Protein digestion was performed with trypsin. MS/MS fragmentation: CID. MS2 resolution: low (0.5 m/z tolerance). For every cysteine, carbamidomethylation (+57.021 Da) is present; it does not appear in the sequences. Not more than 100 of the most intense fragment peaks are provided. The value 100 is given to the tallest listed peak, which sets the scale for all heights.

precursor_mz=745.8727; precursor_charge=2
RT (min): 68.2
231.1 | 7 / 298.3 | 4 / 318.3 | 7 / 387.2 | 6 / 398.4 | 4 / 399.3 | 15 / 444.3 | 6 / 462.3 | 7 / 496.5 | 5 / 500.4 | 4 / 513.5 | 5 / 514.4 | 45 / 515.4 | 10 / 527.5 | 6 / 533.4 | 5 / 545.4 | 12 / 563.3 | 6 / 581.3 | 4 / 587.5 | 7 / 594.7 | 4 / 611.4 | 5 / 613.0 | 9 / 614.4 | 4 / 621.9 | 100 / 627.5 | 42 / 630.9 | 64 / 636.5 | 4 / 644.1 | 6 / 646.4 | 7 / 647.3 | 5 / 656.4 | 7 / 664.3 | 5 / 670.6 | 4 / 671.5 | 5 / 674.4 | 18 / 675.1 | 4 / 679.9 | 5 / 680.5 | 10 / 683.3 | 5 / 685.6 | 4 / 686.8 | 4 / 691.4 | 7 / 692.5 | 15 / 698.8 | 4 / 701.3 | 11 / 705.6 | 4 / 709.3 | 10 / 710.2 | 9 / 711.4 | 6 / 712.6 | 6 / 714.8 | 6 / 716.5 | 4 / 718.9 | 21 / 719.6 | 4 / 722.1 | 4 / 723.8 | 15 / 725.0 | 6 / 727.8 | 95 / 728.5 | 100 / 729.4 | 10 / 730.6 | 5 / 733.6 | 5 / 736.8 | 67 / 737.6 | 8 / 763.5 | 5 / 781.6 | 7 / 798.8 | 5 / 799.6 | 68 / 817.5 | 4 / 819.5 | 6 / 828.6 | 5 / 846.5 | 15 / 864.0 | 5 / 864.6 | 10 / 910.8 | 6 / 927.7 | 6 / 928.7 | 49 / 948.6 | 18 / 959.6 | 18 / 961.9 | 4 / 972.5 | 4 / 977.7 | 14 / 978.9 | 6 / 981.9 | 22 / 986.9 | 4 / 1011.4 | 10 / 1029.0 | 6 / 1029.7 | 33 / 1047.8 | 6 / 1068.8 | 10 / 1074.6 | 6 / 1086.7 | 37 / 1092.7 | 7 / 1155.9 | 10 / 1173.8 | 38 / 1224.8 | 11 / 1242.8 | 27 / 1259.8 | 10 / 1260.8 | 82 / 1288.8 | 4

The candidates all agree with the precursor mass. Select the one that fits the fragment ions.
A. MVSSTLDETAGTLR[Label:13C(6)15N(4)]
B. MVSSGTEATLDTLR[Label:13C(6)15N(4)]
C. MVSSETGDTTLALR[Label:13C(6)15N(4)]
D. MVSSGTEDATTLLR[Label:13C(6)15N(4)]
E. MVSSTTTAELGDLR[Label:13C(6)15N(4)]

B, i.e. MVSSGTEATLDTLR[Label:13C(6)15N(4)]. The b and y ions that match come to 12 for A, 23 for B, 11 for C, 17 for D and 10 for E.

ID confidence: 0.99
Assigned peaks: y_6 = 728.5, y_12 = 1260.8, y_7 = 799.6, prec-H2O²⁺ = 736.8, y_12²⁺ = 630.9, y_8 = 928.7, y_4 = 514.4, y_5 = 627.5, y_11 = 1173.8, y_10 = 1086.7, y_9 = 1029.7, y_12-H2O = 1242.8, b_10-H2O = 959.6, b_7-H2O = 674.4, b_7 = 692.5, b_9-H2O = 846.5, y_3 = 399.3, b_10 = 977.7, b_6-H2O = 545.4, y_13²⁺ = 680.5, b_9 = 864.6, y_6 13C = 729.4, b_11 = 1092.7, b_3 = 318.3, b_5 = 462.3, y_7-H2O = 781.6, b_4-H2O = 387.2, b_6 = 563.3, b_11-H2O = 1074.6, b_10 13C = 978.9, b_5-H2O = 444.3, b_8 = 763.5, y_4-H2O = 496.5, b_13-H2O = 1288.8, y_2 = 298.3